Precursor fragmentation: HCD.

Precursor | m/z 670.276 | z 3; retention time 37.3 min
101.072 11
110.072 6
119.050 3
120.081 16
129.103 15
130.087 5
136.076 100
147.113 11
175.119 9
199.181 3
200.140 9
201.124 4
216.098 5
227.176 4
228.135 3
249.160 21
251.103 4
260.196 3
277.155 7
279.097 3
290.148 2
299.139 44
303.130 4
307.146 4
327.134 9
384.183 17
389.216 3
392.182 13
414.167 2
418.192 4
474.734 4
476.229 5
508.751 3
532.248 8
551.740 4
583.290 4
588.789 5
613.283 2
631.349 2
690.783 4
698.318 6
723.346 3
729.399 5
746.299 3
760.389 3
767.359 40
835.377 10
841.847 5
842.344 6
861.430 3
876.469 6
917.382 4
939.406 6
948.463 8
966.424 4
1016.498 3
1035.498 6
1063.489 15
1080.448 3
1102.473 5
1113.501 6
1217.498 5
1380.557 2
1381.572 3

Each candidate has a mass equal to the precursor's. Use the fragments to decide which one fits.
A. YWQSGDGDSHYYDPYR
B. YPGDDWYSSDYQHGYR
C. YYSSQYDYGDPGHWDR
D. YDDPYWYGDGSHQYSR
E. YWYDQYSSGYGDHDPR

C; YYSSQYDYGDPGHWDR.

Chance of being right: 0.99
Peak labels: Imm-Q 101.072, Imm-H 110.072, Imm-Y 136.076, y1+ 175.119, int. SQ 216.098, int. YS 251.103, int. YD 279.097, y2+ 290.148, a2+ 299.139, int. SSQ 303.130, y4++ 307.146, b2+ 327.134, y6++ 384.183, b3+ 414.167, y3+ 476.229, y9++ 551.740, y4+ 613.283, y11++ 690.783, y12-NH3++ 746.299, y6+ 767.359, y14++ 841.847, y14++ iso1 842.344, y8+ 939.406, y9+ 1102.473, y10+ 1217.498, y11+ 1380.557, y11+ iso1 1381.572
Likely interfering peptide: LAKPSTMFVSSTEELNQK, 3+, precursor 670.68. Ions: y1+ 147.113, y3+ 389.216, b7+ 729.399, y6+ 760.389, y7+ 861.430, b8+ 876.469, y8+ 948.463, y9+ 1035.498